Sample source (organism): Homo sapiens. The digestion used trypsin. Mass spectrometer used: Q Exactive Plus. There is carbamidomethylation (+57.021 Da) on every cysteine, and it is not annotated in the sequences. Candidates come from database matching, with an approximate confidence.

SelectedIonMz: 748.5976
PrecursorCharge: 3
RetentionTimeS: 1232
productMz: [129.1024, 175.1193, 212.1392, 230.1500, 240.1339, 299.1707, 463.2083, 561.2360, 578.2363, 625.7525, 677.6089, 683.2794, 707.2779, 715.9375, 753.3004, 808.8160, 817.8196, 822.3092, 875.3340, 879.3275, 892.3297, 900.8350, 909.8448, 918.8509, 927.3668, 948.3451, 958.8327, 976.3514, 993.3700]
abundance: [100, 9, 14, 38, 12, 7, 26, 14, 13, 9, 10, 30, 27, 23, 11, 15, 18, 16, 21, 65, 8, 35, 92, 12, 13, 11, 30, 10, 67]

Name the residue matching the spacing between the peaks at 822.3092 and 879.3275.
For a gap of 57.0183, the match is glycine (G), with residue mass 57.0215.

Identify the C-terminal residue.
R = arginine.

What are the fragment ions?
y1+ (175.1193), y3+ (463.2083), y4+ (578.2363), y5+ (707.2779), y6+ (822.3092), y7+ (879.3275), y8+ (993.3700), y9++ (561.2360), y10++ (625.7525), b2+ (230.1500), y8-NH3+ (976.3514), y13-H3PO4++ (753.3004), y14-H3PO4++ (817.8196), y15-H3PO4++ (875.3340), y16-H3PO4++ (958.8327), b2-H2O+ (212.1392), b3-H3PO4+ (299.1707), precursor-H3PO4+++ (715.9375)

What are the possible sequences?
  TKS[+79.9663]DES[+79.9663]GEEKNGDEDCQR | 0.90
  T[+79.9663]KSDES[+79.9663]GEEKNGDEDCQR | 0.05

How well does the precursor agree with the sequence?
The theoretical value, m/z 748.5980, yields a relative error of -0.6 ppm.